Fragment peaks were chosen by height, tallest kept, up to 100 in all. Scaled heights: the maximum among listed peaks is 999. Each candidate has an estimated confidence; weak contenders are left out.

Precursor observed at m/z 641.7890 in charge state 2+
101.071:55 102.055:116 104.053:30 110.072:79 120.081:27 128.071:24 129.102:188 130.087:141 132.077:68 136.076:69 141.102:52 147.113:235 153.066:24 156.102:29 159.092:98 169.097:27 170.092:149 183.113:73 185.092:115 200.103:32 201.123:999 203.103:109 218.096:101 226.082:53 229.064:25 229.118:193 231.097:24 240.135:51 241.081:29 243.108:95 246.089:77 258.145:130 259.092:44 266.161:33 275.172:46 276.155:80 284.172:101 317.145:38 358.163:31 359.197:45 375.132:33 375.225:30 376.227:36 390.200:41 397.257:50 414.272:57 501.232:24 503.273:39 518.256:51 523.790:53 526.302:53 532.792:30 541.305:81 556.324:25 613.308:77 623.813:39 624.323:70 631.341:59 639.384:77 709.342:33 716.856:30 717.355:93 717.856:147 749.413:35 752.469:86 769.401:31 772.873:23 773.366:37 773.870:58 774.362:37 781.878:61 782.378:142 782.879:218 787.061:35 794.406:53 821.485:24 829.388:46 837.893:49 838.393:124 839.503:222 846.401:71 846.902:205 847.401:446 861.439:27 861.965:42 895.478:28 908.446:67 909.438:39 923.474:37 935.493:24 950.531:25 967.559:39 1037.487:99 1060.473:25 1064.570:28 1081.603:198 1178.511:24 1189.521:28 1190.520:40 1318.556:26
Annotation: imm(Q) = 101.07 | imm(E) = 102.06 | imm(M) = 104.05 | y1-H2O = 129.10 | y1-NH3 = 130.09 | imm(Y) = 136.08 | y1 = 147.11 | a2 = 218.10 | b2-NH3 = 229.06 | b2 = 246.09 | y2-NH3 = 258.15 | y2 = 275.17 | b3 = 375.13 | y3 = 390.20 | y4-NH3 = 501.23 | y4 = 518.26 | y5 = 631.34 | y6 = 794.41 | y7 = 908.45 | y8 = 1037.49
Candidate peptides:
#1 NMENYLQDQK, probability 0.99
Elemental formula: C53H83N15O20S
Monoisotopic mass: 1281.5660 Da
Precursor error: -2.0 ppm
Explained intensity: 21%
Backbone bonds with an ion: 8 of 9
Source protein: Kinesin-like protein KIF3C (Kif3c, O35066)
Taxon: Mus musculus
Neutral mass: 1281.563 Da
Order not shown by the fragments: N1-M2

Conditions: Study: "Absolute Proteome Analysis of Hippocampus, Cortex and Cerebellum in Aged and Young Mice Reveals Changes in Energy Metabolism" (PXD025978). Species: Mus musculus. Experimental condition: strain: C57BL/10J; extract: SDS lysate, MED FASP LysC and trypsin digest. The peptides result from digestion with trypsin. Which instrument and fragmentation? Q Exactive HF and HCD.